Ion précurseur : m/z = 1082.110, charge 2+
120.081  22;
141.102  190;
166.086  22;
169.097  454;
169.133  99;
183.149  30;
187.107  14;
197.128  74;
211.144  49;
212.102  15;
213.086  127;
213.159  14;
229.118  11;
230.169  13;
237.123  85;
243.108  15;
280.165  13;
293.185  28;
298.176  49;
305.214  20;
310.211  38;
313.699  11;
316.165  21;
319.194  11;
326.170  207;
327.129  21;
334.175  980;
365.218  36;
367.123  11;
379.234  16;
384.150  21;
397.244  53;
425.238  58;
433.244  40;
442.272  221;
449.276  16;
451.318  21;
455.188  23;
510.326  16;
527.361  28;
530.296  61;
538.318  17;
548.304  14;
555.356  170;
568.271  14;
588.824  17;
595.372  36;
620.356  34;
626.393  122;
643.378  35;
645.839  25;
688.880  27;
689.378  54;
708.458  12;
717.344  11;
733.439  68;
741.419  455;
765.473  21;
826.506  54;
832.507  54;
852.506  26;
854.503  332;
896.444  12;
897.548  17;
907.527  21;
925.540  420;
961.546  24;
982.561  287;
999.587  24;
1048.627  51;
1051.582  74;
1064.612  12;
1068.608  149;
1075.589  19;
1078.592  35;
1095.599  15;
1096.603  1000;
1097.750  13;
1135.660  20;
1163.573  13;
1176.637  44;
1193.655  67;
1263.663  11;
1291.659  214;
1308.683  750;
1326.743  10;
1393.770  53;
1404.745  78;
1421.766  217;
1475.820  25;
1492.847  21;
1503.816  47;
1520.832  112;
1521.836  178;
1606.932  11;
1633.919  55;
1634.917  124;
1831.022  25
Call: [+304.2071]-HIADLAGNPDLVLPVPAF, 99%
Mods: a TMTpro tag on the N-terminus | Chemical formula: C95[13C]7H160N22[15N]2O27 | Monoisotopic mass: 2162.2060 Da | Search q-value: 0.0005 | Protein match: Beta-enolase (Eno3, P21550) | Organism: Mus musculus | Measured neutral mass: 2162.205 Da | Specificity: one end was not made by the enzyme
Peak assignments: {"120.081": "immonium F", "141.102": "internal-PA-CO", "166.086": "y1", "169.097": "internal-PA", "169.133": "internal-PV-CO", "183.149": "internal-LP-CO", "197.128": "internal-PV", "211.144": "internal-LP", "212.102": "internal-NP", "213.086": "internal-PD", "213.159": "internal-LV", "229.118": "internal-DL", "237.123": "y2", "243.108": "internal-AGN", "305.214": "whole tag", "310.211": "internal-VLP", "316.165": "y3-H2O", "326.170": "internal-PDL", "327.129": "internal-NPD", "334.175": "y3", "365.218": "internal-PVPA", "384.150": "internal-GNPD", "425.238": "internal-PDLV", "433.244": "y4", "442.272": "b1", "527.361": "a2", "530.296": "y5", "555.356": "b2", "588.824": "b9-NH3++", "626.393": "b3", "643.378": "y6", "645.839": "b10-H2O++", "741.419": "b4", "826.506": "a5", "854.503": "b5", "897.548": "a6", "907.527": "b6-H2O", "925.540": "b6", "982.561": "b7", "1068.608": "a8", "1078.592": "b8-H2O", "1096.603": "b8", "1176.637": "b9-NH3", "1193.655": "b9", "1291.659": "b10-NH3", "1308.683": "b10", "1393.770": "a11", "1404.745": "b11-NH3", "1421.766": "b11", "1492.847": "a12", "1503.816": "b12-NH3", "1520.832": "b12", "1521.836": "b12 M+1", "1633.919": "b13"}

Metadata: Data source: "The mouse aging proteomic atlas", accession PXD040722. The sample analysed here came from Mus musculus. The sample: strain: C57BL/6J; genotype: wild type; mixed in run: ages 6, 15, 24 and 30 months. Protein cleavage by trypsin. The spectra were recorded on Orbitrap Fusion Lumos.